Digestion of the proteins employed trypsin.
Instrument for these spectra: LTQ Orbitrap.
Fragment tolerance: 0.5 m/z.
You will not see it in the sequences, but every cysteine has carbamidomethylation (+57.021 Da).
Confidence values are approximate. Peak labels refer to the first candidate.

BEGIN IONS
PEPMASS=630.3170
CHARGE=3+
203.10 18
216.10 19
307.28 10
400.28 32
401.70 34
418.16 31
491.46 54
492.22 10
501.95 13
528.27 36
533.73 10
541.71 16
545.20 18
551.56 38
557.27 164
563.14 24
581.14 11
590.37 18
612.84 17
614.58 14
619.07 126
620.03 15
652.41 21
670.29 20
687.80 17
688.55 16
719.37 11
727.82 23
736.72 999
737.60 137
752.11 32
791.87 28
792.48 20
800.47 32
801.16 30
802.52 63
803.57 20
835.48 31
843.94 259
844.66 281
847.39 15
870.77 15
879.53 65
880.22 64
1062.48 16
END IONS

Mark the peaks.
ion	m/z
y7	802.52
y12++	652.41
y14++ +PA	736.72
y14+++	491.46
y15++ +Q	800.47
y16++ +S	843.94
y16+++	563.14
y17++ +A	879.53
b4	418.16
b4-H2O	400.28
b13-H2O++	619.07
y16-H2O+++ or y16-NH3+++	557.27
y7 13C	803.57

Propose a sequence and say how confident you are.
MASQPATNASKPATVQMR [99%]